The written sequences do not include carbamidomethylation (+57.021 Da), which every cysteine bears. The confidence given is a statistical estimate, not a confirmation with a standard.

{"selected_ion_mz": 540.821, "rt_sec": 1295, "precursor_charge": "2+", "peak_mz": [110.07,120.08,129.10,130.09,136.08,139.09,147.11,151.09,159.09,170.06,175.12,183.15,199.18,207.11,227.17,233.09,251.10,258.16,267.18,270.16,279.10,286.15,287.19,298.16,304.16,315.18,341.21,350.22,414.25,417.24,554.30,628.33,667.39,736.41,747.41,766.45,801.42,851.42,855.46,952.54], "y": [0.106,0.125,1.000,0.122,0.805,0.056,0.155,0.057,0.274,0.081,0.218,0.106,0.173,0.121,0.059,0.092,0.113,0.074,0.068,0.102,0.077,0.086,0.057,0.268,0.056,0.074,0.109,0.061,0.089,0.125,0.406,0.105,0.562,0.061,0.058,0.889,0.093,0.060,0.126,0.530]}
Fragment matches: 766.45 y6, 667.39 y5, 952.54 y7, 554.30 y4, 159.09 immonium W, 298.16 b2-NH3, 175.12 y1, 417.24 y3, 110.07 immonium H, 414.25 b3, 286.15 y2-H2O, 315.18 b2, 350.22 VIH internal, 287.19 a2, 304.16 y2
Ranked matches:
- KWVIHIER (99%)
Modifications: none | Chemical formula: C51H81N15O11 | Bond coverage: 7 of 7 | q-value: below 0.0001 | Observed mass: 1079.627 Da

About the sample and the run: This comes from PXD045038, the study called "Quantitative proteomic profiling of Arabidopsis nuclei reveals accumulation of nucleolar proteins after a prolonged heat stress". The sample was prepared from Arabidopsis thaliana. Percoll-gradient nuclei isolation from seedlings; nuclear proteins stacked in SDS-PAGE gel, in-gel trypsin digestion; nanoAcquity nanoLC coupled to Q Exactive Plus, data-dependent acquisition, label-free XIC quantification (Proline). The digestion used trypsin. Spectra from Q Exactive Plus.